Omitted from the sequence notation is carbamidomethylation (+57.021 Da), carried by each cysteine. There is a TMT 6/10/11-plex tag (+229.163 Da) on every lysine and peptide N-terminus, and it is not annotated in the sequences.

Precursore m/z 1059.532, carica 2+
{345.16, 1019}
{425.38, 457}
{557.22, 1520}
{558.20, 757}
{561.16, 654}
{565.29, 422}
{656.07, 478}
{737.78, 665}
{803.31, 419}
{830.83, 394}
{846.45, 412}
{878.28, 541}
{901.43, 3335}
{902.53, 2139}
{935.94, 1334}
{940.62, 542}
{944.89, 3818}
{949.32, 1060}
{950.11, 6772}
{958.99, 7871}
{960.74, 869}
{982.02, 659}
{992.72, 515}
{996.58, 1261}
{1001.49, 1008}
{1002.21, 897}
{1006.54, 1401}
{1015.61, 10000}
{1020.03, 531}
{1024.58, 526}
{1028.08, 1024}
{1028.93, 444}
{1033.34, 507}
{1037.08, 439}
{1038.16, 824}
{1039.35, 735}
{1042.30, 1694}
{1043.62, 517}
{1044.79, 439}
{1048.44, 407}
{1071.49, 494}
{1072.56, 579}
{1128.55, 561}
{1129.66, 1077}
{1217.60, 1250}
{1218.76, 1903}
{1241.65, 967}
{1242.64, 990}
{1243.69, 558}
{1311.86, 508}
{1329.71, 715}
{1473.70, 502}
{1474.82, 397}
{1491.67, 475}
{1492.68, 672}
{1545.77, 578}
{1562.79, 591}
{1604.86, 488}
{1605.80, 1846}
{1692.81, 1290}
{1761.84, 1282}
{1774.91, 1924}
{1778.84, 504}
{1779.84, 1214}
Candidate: DPDQTDGLGLSYLSSHIA [99%]
Theoretical neutral mass: 2117.0480 Da
Explained intensity: 20%
Bond coverage: 9 of 17
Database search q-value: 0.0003
Taxon: Homo sapiens
Termini: one end was not made by the enzyme
Stretches of unproven order: P2-D3, Q4-D6, G7-L8, S11-Y12, H16-A18
Fragment annotation: 345.16 = b1, 557.22 = b3, 558.20 = b3 isotope, 901.43 = b6, 902.53 = b6 isotope, 1043.62 = a8, 1071.49 = b8, 1128.55 = b9, 1217.60 = y12, 1241.65 = b10, 1473.70 = b12-H2O, 1474.82 = b12-H2O isotope, 1491.67 = b12, 1604.86 = b13, 1761.84 = b15-NH3, 1778.84 = b15

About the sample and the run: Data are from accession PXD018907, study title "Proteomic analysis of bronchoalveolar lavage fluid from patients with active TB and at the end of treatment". Sample from Homo sapiens. Conditions of this sample: material: bronchoalveolar lavage fluid supernatant; mixed groups: active TB pretreatment and end of treatment in one TMT set; extract: albumin and IgG depleted, C18 StageTip fractionated peptides; fraction: fraction 3. Digestion was done with trypsin. Spectra from Orbitrap Fusion Lumos, fragmentation method CID. MS2 resolution: low (0.5 m/z tolerance).